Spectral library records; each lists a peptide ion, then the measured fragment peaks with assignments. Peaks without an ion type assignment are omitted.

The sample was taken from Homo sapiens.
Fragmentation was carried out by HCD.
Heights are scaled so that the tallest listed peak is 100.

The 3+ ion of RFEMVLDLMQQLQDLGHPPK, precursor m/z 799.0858
110.073	12	immonium H
120.082	5	immonium F
129.103	8	y1-H2O
130.087	4	y1-NH3
147.114	8	y1
195.115	4	internal PP
201.125	3	internal LD-CO
217.139	2	internal LM-CO
226.157	8	y2-H2O
229.120	10	internal LD
235.122	2	internal HP
242.152	2	internal QL
244.096	2	internal QD
244.168	30	y2
245.134	2	internal LM
249.125	2	internal FE-CO
257.126	5	internal QQ
260.109	9	internal MQ
277.119	3	internal FE
304.179	2	b2
308.173	3	internal LGH
323.210	10	y3-H2O
328.189	2	internal VLD
341.221	100	y3
357.180	4	internal LQD
388.166	3	internal MQQ
405.228	2	a3
423.200	4	internal DLGH
433.223	7	b3
460.272	3	y4-H2O
478.280	4	y4
485.237	2	internal QLQD
502.770	4	b8^2
535.306	7	y5
564.265	11	b4
635.338	6	a5
648.390	15	y6
663.333	29	b5
696.345	2	b11^2
748.424	4	a6
763.416	11	y7
776.416	14	b6
873.461	6	y8-H2O
874.445	14	b14^2
891.449	93	b7
987.525	2	y9-NH3
1004.538	67	b8
1107.574	7	a9
1114.613	2	y10-H2O
1115.598	7	y10-NH3
1132.626	5	y10
1135.574	26	b9
1235.635	3	a10
1243.658	5	y11-NH3
1260.686	2	y11
1263.635	10	b10
1374.667	2	b11-NH3
1391.695	7	b11
1504.774	2	b12
1917.970	3	b16
P(correct): 99%

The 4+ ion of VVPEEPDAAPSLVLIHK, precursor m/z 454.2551
110.071	21	immonium H
129.102	13	y1-H2O
130.086	8	y1-NH3
147.113	11	y1
171.149	100	a2
199.143	27	b2
266.160	40	y2-H2O
280.165	15	internal PSL-H2O
284.124	26	internal PDA
284.171	43	y2
298.176	13	internal PSL
300.191	6	internal SLV
302.863	3	y8^3
326.171	2	internal VPE
327.165	8	internal AAPS
338.134	7	internal PEE-H2O
355.160	20	internal PDAA
356.143	79	internal PEE
364.233	12	internal LIH
379.241	6	y3-H2O
397.252	32	y3
413.277	7	internal SLVL
425.238	6	b4
444.786	8	y8-H2O^2
463.303	7	internal VLIH
489.311	5	y9^2
510.336	51	y4
524.829	2	y10^2
539.247	6	internal PDAAPS
568.223	21	internal PEEPD
609.407	33	y5
623.412	6	internal PSLVLI
639.258	24	internal PEEPDA
722.491	24	y6
791.507	7	y7-H2O
809.522	42	y7
906.574	34	y8
P(correct): 99%

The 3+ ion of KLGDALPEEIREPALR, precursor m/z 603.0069
141.101	1	b3-H2O^2
158.092	1	y1-NH3
175.119	14	y1
224.174	2	b2-H2O
242.186	5	b2
244.091	2	internal GDA
356.142	1	internal PEE
357.175	3	internal LGDA
397.208	2	b4-NH3
414.235	4	b4
427.763	18	y7^2
456.291	13	y4
492.286	7	y8^2
570.358	1	a6
585.329	2	y5
596.817	1	y10-NH3^2
597.004	5	precursor-H2O^3
597.332	22	precursor-NH3^3
598.347	7	b6
605.331	19	y10^2
653.361	1	y11-NH3^2
661.871	9	y11^2
697.393	34	y12^2
754.902	7	y13^2
760.409	1	b14^2
774.904	1	y14-NH3^2
783.416	100	y14^2
824.454	1	b8
839.959	68	y15^2
1192.632	6	y10-NH3
P(correct): 99%

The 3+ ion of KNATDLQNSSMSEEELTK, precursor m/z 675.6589
129.104	42	y1-H2O
130.087	12	y1-NH3
147.114	17	y1
158.094	5	internal NA-CO
174.089	4	internal NS-CO
184.073	6	internal NS-H2O
186.089	6	internal NA
189.088	6	internal TD-CO
191.086	8	internal SM-CO
199.073	6	internal TD-H2O
201.125	8	internal DL-CO
202.084	18	internal NS
217.084	12	internal TD
219.081	5	internal SM
226.120	5	b2-NH3
229.120	5	internal DL
230.152	6	y2-H2O
241.084	5	internal EE-H2O
242.152	11	internal LQ
243.112	10	internal QN
243.148	7	b2
248.163	28	y2
259.093	8	internal EE
288.121	4	internal ATD
296.175	7	b3-H2O
297.158	4	b3-NH3
314.186	7	b3
322.178	4	b6^2
346.126	7	internal SEE
357.181	4	internal DLQ
361.247	24	y3
386.206	4	b7^2
397.223	8	b4-H2O
401.208	4	internal ATDL
402.165	7	internal NATD
415.234	8	b4
443.229	8	b8^2
472.283	9	y4-H2O
475.170	10	internal SEEE
477.741	7	b9-H2O^2
486.743	8	b9^2
490.292	22	y4
512.253	14	b5-H2O
530.262	83	b5
601.327	8	y5-H2O
619.336	30	y5
643.348	48	b6
730.370	8	y6-H2O
748.380	30	y6
753.399	6	b7-H2O
754.382	14	b7-NH3
771.406	42	b7
817.398	10	y7-H2O
835.411	100	y7
868.428	7	b8-NH3
885.449	10	b8
948.440	6	y8-H2O
966.454	44	y8
1035.474	5	y9-H2O
1042.493	7	b10-NH3
1053.484	32	y9
1059.526	6	b10
1140.518	9	y10
1254.565	7	y11
P(correct): 99%